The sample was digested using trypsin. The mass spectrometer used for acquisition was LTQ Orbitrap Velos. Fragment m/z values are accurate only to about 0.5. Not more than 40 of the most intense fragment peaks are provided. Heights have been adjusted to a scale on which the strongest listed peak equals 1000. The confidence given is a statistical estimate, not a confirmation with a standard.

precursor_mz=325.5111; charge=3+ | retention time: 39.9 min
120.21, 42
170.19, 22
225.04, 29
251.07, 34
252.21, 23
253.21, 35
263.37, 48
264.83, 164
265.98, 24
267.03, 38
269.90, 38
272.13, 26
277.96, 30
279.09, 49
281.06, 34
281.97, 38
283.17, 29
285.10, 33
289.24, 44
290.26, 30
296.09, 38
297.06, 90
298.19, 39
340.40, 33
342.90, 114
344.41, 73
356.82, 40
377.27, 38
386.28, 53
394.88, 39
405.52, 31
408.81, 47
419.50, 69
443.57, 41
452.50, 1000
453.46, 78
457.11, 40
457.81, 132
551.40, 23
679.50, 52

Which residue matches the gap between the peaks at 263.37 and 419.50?
Spacing 156.13 -> arginine (R), residue mass 156.10.

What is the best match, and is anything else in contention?
ASHFIRPF
Assignment confidence: 99%

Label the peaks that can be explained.
263.37 is y2, 419.50 is y3, 267.03 is y4++, 679.50 is y5, 340.40 is y5++, 452.50 is y7++, 405.52 is b7++, 264.83 is b7-H2O+++, 120.21 is imm. F

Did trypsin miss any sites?
None present.

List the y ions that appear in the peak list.
y2, y3, y4, y5 and y7.

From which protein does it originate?
Alpha-2-macroglobulin like 1 (A2ML1, A0A8V0ZQ48), residues 15 to 22.

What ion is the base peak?
m/z 452.50, ion y7++, the last 7 residues (SHFIRPF), charge 2+.